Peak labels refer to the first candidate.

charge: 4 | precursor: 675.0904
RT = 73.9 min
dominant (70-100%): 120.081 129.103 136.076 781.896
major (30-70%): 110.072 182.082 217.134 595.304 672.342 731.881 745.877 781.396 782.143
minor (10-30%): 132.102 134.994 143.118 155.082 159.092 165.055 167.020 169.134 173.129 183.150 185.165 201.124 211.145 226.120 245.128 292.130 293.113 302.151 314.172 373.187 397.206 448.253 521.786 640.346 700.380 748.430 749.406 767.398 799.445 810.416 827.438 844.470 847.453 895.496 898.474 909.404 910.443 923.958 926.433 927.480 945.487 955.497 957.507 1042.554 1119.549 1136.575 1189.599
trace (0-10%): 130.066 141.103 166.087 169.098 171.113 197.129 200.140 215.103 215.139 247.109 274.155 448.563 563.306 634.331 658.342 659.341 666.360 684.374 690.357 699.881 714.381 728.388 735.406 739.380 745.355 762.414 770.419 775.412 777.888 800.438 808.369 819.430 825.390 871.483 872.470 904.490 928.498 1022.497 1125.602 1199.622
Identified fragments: 110.072 -> imm H; 120.081 -> imm F; 136.076 -> imm Y; 141.103 -> internal-AP-CO; 155.082 -> internal-PG; 169.098 -> internal-AP; 182.082 -> y1; 183.150 -> internal-PL-CO; 197.129 -> internal-LT-H2O; 211.145 -> internal-PL; 215.139 -> internal-LT; 217.134 -> a2; 245.128 -> b2; 292.130 -> y2-H2O; 293.113 -> y2-NH3; 302.151 -> internal-PGF; 373.187 -> internal-PGFA; 397.206 -> b9+++; 448.253 -> b7++; 448.563 -> b11+++; 521.786 -> b8++; 595.304 -> b9++; 672.342 -> b11++; 745.877 -> b12++; 748.430 -> b6; 781.396 -> b13++; 781.896 -> b13++ iso1; 808.369 -> y7-NH3; 825.390 -> y7; 895.496 -> b7; 909.404 -> y8-NH3; 926.433 -> y8; 1022.497 -> y9-NH3; 1042.554 -> b8; 1119.549 -> y10-NH3; 1125.602 -> b9-CH4SO; 1136.575 -> y10; 1189.599 -> b9
Likeliest peptide: PFPRLHFFM[Oxidation]PGFAPLTSRGSQQY [very high]
Chemical formula: C127H181N33O31S
Calculated monoisotopic mass: 2696.3322 Da
Error: +0.1 ppm
Explained intensity: 54%
Bonds covered: 11 of 22
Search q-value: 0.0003
Measured neutral mass: 2696.332 Da
Order not fixed by the main ion series: P1-F2, P3-H6, P10-G11, P14-L15, S17-Q22

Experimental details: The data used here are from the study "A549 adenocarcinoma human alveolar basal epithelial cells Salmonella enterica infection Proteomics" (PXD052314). The study's record names Escherichia coli and Homo sapiens. Experimental condition: strain: A549; material: cells. Take into account that no protease digestion was applied to these peptides. Spectra were acquired by HCD fragmentation; the instrument was Orbitrap Exploris 480.